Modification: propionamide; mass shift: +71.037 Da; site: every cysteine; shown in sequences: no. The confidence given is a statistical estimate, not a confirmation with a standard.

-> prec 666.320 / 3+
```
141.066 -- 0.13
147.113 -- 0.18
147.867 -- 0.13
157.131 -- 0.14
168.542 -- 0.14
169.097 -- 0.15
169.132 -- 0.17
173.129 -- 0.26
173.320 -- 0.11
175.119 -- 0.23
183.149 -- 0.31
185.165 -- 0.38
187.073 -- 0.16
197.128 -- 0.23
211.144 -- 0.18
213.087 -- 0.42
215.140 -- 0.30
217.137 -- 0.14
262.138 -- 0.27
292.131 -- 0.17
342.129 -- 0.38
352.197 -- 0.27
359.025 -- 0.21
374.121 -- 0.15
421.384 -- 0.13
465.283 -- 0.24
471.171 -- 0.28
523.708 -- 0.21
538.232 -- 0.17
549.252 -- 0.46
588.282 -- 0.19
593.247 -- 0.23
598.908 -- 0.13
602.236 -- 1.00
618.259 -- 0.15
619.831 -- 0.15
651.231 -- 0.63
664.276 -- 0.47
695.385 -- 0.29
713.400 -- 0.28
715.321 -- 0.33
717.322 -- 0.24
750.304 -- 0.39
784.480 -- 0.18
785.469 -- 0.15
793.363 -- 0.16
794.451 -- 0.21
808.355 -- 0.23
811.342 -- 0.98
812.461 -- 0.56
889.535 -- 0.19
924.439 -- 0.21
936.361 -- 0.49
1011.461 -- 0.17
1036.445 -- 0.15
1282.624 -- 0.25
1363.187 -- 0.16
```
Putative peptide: TIHLTFVPDEEIGGHQGM[Oxidation] - 55% or TIHLTFVPDEEIGGH[Oxidation]QGM - 30%
Localization is not certain.
Protein: N-acyl-aliphatic-L-amino acid amidohydrolase (ACY1, F1MR63)
Position in protein: 155-172
Peak labels (best match): 197.128 is b2-H2O, 215.140 is b2, 342.129 is internal PDE, 352.197 is b3, 374.121 is internal DEE, 465.283 is b4, 471.171 is y4-NH3, 593.247 is y11++, 602.236 is y6, 695.385 is b6-H2O, 713.400 is b6, 715.321 is y7, 794.451 is b7-H2O, 812.461 is b7, 1282.624 is b11

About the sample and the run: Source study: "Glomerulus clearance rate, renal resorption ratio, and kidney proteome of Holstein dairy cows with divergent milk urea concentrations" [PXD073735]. Sample organism: Bos taurus. The sample was digested using trypsin. The experiment used Q Exactive HF as its mass spectrometer.